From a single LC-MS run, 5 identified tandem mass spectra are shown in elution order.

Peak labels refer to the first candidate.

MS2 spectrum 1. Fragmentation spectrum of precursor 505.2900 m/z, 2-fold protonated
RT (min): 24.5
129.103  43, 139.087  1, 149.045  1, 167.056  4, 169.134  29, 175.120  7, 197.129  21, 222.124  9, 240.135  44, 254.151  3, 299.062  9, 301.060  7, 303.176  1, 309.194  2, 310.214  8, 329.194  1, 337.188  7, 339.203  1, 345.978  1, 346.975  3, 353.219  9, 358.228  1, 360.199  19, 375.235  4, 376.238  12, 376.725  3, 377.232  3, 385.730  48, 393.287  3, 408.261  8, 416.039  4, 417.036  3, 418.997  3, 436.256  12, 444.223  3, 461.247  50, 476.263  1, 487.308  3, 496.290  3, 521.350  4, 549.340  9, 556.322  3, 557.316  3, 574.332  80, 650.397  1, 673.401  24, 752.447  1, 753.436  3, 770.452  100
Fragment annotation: 169.134 = int. PV-CO, 175.120 = y1+, 197.129 = int. PV, 222.124 = b2-H2O+, 240.135 = b2+, 303.176 = y2+, 309.194 = a3+, 310.214 = int. PVL, 337.188 = b3+, 360.199 = y3+, 376.725 = y7-H2O++, 385.730 = y7++, 408.261 = a4+, 436.256 = b4+, 444.223 = y4-NH3+, 461.247 = y4+, 496.290 = prec-H2O++, 549.340 = b5+, 556.322 = y5-H2O+, 574.332 = y5+, 673.401 = y6+, 752.447 = y7-H2O+, 770.452 = y7+
Rank 1: (-17.03)-QKPVLTGQR
How sure: 90%
Also possible: none close
From protein: eIF5-mimic protein 1 (BZW2, Q9Y6E2)
Residues: 5-13
Organism: Homo sapiens

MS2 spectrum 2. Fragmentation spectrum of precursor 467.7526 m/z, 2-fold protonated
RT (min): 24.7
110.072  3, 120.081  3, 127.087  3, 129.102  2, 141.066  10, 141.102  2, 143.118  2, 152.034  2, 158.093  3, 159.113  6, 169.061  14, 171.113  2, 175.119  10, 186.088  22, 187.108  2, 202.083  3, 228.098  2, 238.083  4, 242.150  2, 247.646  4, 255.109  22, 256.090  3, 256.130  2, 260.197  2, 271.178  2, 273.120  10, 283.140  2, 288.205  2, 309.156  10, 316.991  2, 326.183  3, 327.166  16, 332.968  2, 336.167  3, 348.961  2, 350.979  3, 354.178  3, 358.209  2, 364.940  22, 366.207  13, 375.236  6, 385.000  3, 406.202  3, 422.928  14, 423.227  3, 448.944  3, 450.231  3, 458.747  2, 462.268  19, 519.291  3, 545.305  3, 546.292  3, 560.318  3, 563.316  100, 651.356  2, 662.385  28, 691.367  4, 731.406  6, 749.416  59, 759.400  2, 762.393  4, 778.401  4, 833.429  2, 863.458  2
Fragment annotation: 158.093 = a2+, 159.113 = int. SV-CO, 169.061 = b2-NH3+, 175.119 = y1+, 186.088 = b2+, 187.108 = int. SV, 202.083 = int. NS, 255.109 = b3-H2O+, 256.090 = b3-NH3+, 271.178 = y2-NH3+, 273.120 = b3+, 288.205 = y2+, 354.178 = b4-H2O+, 358.209 = y3-NH3+, 366.207 = y7-H2O++, 375.236 = y3+, 423.227 = y8-H2O++, 458.747 = prec-H2O++, 462.268 = y4+, 545.305 = y5-H2O+, 546.292 = y5-NH3+, 563.316 = y5+, 662.385 = y6+, 731.406 = y7-H2O+, 749.416 = y7+, 863.458 = y8+
Rank 1: ANSVTSSLR
How sure: 99%
Also possible: none close
From protein: eIF5-mimic protein 1 (BZW2, Q9Y6E2)
Residues: 200-208
Organism: Homo sapiens

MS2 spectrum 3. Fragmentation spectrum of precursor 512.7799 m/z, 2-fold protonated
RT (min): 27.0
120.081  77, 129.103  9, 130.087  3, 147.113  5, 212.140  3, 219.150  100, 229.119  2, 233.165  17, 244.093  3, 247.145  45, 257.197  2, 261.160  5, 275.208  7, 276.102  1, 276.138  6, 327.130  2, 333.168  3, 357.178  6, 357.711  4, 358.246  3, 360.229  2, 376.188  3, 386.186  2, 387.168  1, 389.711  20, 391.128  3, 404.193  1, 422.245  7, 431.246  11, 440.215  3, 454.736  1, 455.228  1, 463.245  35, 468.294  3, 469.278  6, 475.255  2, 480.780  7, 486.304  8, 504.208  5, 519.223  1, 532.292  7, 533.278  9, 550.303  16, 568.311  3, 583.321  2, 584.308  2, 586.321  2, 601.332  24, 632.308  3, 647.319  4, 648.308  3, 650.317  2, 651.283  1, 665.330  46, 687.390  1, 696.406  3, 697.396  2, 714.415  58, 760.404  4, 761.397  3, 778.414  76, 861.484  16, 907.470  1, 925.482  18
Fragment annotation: 120.081 = immonium F, 129.103 = y1-H2O+, 130.087 = y1-NH3+, 147.113 = y1+, 219.150 = a2+, 229.119 = int. LD, 233.165 = int. FL-CO, 244.093 = int. DQ, 247.145 = b2+, 257.197 = y2-H2O+, 261.160 = int. FL, 275.208 = y2+, 276.102 = int. QM(+15.99), 276.138 = int. M(+15.99)K, 333.168 = y5++, 357.178 = int. LDQ, 357.711 = y6-CH4SO++, 358.246 = y3-CH4SO+, 360.229 = b3+, 376.188 = int. FLD, 389.711 = y6++, 391.128 = int. DQM(+15.99), 422.245 = y3+, 431.246 = y7-CH4SO++, 454.736 = y7-NH3++, 463.245 = y7++, 475.255 = b4+, 480.780 = prec-CH4SO++, 486.304 = y4-CH4SO+, 519.223 = int. DQM(+15.99)K, 532.292 = y4-H2O+, 533.278 = y4-NH3+, 550.303 = y4+, 601.332 = y5-CH4SO+, 647.319 = y5-H2O+, 648.308 = y5-NH3+, 665.330 = y5+, 714.415 = y6-CH4SO+, 760.404 = y6-H2O+, 778.414 = y6+, 861.484 = y7-CH4SO+, 907.470 = y7-H2O+, 925.482 = y7+
Rank 1: VFLDQM(+15.99)KK
How sure: 99%
Also possible: none close
From protein: eIF5-mimic protein 1 (BZW2, Q9Y6E2)
Residues: 393-400
Organism: Homo sapiens

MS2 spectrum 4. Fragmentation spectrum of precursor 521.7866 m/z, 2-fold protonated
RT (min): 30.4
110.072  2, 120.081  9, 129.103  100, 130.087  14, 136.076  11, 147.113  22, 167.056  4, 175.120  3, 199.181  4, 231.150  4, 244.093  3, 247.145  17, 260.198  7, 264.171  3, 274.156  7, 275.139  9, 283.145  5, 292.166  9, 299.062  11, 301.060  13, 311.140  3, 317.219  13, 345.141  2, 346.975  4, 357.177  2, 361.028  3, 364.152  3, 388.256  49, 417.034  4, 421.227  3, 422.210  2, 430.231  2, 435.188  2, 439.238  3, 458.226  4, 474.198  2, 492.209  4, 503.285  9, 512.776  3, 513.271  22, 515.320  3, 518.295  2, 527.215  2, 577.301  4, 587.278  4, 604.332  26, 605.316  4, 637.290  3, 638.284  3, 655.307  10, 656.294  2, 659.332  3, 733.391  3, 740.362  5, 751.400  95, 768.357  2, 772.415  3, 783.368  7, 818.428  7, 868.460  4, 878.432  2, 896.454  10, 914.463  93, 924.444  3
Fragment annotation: 120.081 = immonium F, 129.103 = y1-H2O+, 130.087 = y1-NH3+, 136.076 = immonium Y, 147.113 = y1+, 244.093 = int. DAG, 260.198 = y2+, 264.171 = a2+, 274.156 = b2-H2O+, 275.139 = b2-NH3+, 283.145 = int. YF-CO, 292.166 = b2+, 311.140 = int. YF, 317.219 = y3+, 345.141 = int. TDAG, 357.177 = int. DAGL, 364.152 = int. FTD, 388.256 = y4+, 421.227 = b3-H2O+, 422.210 = b3-NH3+, 435.188 = int. FTDA, 439.238 = b3+, 503.285 = y5+, 512.776 = prec-H2O++, 513.271 = prec-NH3++, 527.215 = int. YFTD, 604.332 = y6+, 638.284 = b5-NH3+, 655.307 = b5+, 733.391 = y7-H2O+, 751.400 = y7+, 783.368 = b7+, 868.460 = a8+, 896.454 = b8+, 914.463 = y8+
Rank 1: KYFTDAGLK
How sure: 99%
Also possible: none close
From protein: eIF5-mimic protein 1 (BZW2, Q9Y6E2)
Residues: 232-240
Organism: Homo sapiens

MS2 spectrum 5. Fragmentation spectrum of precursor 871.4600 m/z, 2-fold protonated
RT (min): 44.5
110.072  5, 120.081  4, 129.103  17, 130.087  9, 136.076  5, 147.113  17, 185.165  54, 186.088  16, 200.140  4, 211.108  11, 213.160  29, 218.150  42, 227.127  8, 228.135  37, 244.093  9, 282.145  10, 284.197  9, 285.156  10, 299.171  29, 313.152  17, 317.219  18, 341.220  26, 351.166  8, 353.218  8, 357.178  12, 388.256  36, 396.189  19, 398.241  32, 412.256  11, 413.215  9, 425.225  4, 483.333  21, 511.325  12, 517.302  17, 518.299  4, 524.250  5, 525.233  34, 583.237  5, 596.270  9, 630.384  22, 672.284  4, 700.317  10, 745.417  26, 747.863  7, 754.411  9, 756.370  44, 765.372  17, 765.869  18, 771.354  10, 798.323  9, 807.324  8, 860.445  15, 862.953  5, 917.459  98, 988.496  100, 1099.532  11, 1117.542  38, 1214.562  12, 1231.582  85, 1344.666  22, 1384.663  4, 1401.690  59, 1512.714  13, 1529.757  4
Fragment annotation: 129.103 = y1-H2O+, 130.087 = y1-NH3+, 147.113 = y1+, 185.165 = a2+, 186.088 = int. QG, 200.140 = y2-H2O+, 213.160 = b2+, 218.150 = y2+, 228.135 = int. VQ, 244.093 = int. NE, 285.156 = int. VQG, 299.171 = int. QGL, 317.219 = y3+, 341.220 = b3+, 357.178 = int. LNE, 388.256 = y4+, 398.241 = b4+, 413.215 = int. QGLN, 483.333 = a5+, 511.325 = b5+, 517.302 = y5+, 630.384 = y6+, 745.417 = y7+, 754.411 = b7+, 756.370 = y15-H2O++, 765.372 = y15++, 765.869 = y15++ M+1, 860.445 = y8+, 917.459 = y9+, 988.496 = y10+, 1099.532 = y11-H2O+, 1117.542 = y11+, 1214.562 = y12-NH3+, 1231.582 = y12+, 1344.666 = y13+, 1384.663 = y14-NH3+, 1401.690 = y14+, 1512.714 = y15-NH3+, 1529.757 = y15+
Rank 1: LVQGLNEAGDDLEAVAK
How sure: 90%
Also possible: none close
From protein: eIF5-mimic protein 1 (BZW2, Q9Y6E2)
Residues: 34-50
Organism: Homo sapiens

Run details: The biological source of the sample is Homo sapiens. These are HCD spectra.